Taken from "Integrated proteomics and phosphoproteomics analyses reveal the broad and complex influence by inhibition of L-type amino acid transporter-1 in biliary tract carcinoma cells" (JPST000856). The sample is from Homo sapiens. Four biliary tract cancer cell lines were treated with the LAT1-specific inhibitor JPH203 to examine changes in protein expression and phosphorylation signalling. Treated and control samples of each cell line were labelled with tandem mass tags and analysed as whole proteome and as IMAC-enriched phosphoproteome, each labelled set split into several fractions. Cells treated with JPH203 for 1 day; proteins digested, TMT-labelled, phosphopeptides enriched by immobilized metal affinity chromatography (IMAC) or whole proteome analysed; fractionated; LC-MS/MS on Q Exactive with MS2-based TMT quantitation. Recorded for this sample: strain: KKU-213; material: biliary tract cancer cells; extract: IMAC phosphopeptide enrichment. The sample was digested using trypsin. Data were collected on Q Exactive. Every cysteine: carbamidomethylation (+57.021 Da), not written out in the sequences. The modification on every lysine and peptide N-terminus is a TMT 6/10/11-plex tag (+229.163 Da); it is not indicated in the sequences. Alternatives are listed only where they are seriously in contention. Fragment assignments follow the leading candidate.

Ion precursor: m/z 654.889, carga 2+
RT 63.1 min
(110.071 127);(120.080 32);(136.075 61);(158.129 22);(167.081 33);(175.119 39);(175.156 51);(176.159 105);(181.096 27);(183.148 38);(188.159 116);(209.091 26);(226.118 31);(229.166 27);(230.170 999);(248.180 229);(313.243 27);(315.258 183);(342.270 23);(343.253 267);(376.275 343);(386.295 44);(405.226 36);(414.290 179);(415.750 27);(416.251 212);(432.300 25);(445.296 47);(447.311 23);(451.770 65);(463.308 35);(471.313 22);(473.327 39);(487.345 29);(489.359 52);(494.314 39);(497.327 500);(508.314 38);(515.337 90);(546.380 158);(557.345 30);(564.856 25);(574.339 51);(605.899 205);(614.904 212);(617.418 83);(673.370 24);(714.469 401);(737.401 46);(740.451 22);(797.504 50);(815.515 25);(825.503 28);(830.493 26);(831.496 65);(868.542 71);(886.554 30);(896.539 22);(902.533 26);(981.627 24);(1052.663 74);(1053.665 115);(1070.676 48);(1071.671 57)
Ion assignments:
m/z 376.275: y1 +K
m/z 489.359: y2 +L
m/z 546.380: y3 +G
m/z 617.418: y4 +A
m/z 714.469: y5 +P
m/z 343.253: b1 +L
m/z 414.290: b2 +A
m/z 797.504: y6-98
m/z 868.542: y7-98
m/z 497.327: b3-98
m/z 315.258: a1
m/z 386.295: a2
m/z 605.899: precursor-98^2
m/z 226.118: int PAG
m/z 230.170: tag ion
Peptide call: LAT[Phospho]PAGLK (confidence 0.99)
Molecular formula: C51[13C]8H104N11[15N]2O17P
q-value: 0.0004
Residues whose order the peaks leave open: none